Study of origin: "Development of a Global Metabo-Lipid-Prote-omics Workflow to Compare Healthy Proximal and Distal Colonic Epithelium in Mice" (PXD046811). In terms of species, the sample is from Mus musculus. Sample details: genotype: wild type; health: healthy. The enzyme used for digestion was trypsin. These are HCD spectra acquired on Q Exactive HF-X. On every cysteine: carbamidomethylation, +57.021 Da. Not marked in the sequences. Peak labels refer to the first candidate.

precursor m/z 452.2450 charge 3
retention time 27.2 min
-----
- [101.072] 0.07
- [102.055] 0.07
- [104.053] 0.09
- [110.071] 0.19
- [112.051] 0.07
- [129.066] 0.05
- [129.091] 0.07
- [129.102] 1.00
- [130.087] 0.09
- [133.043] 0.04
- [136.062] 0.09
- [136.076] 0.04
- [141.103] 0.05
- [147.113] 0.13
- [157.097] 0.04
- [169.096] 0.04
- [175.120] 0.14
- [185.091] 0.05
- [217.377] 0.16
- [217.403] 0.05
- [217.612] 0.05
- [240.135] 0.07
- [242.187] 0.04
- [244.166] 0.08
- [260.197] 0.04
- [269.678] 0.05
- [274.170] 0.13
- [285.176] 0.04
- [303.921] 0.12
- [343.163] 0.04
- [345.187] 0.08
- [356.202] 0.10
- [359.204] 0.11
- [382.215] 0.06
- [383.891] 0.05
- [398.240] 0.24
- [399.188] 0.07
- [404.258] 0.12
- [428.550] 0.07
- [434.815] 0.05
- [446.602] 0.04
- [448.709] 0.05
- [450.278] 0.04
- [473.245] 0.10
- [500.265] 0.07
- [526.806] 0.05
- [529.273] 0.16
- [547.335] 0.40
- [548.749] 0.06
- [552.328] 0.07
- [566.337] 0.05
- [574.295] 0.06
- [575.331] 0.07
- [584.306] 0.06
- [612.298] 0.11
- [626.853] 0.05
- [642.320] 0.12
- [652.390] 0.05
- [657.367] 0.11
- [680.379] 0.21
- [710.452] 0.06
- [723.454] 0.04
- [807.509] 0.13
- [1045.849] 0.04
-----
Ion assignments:
680.379  b6
175.120  y1
359.204  y3
356.202  b3
473.245  y4
500.265  y9(2+)
101.072  imm(Q)
574.295  y5
382.215  b7-18(2+)
652.390  a6
566.337  b5
Match: ARQPLNTTNPSR 90%
Modified residues: none
Error: +1.4 ppm
Explained intensity: 16%
Cleavages seen: 7 of 11
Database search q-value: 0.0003
Measured neutral mass: 1353.713 Da
Likely also present: RTSPSKPSSAPALKPGPK (4+, m/z 452.26): y1 147.113, y2 244.166, b3 345.187, y4 398.240, b5 529.273, b6 657.367, y7 710.452, y8 807.509